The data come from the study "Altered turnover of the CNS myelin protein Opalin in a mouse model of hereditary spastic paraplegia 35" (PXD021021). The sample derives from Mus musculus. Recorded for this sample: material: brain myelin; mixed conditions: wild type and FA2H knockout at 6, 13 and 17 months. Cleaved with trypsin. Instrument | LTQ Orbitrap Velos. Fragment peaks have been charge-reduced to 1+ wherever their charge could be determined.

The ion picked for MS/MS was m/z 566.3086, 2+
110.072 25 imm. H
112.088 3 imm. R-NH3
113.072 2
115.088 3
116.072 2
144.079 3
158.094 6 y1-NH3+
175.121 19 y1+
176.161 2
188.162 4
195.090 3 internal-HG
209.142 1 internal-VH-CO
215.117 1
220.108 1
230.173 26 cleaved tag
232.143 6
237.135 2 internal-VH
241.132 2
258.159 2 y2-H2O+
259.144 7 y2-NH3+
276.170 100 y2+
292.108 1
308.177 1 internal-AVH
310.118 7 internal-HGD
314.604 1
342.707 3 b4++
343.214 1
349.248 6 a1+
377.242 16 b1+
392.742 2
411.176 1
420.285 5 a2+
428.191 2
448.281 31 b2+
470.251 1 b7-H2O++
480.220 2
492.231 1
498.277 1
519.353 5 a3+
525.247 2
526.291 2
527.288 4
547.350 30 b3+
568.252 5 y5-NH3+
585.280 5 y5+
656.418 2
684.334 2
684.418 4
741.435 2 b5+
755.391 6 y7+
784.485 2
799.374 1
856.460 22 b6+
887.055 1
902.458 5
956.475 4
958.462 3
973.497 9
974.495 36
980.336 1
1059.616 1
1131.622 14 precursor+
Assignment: [+229.1629]-FAVHGDTR (0.99)
Modifications: a TMT 6/10/11-plex tag on the N-terminus | Cleavages seen: 7 of 7 | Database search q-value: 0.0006 | Protein: Tubulin polymerization-promoting protein (Tppp, Q7TQD2) | Protein positions: 57-64 | Species: Mus musculus | Precursor neutral mass: 1130.603 Da | Order not fixed by the main ion series: none